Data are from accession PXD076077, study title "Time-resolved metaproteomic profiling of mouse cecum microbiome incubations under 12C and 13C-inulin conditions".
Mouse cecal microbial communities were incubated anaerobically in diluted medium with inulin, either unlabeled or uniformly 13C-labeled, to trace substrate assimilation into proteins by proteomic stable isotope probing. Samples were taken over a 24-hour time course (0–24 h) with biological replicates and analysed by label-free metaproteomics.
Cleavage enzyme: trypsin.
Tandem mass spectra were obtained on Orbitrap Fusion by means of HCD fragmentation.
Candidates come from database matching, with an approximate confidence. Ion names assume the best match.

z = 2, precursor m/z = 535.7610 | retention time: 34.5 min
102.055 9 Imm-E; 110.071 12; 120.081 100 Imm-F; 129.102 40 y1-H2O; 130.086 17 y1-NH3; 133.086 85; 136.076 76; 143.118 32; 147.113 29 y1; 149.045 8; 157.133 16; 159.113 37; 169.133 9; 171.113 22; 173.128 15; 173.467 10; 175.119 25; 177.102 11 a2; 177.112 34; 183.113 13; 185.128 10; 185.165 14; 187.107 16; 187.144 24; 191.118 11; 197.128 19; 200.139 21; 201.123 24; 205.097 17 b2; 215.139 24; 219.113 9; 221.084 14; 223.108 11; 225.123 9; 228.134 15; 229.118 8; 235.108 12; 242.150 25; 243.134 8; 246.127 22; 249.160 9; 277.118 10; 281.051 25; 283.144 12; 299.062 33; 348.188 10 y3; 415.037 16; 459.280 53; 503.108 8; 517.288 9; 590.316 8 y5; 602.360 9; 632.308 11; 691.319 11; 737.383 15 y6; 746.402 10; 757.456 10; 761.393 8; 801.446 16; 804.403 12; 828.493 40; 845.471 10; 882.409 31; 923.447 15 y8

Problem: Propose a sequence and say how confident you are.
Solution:
#1 FGEFEINSK | 0.99

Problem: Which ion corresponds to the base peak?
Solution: The peak at m/z 120.081 belongs to Imm-F, i.e. the immonium ion of phenylalanine.

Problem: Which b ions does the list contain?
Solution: b2.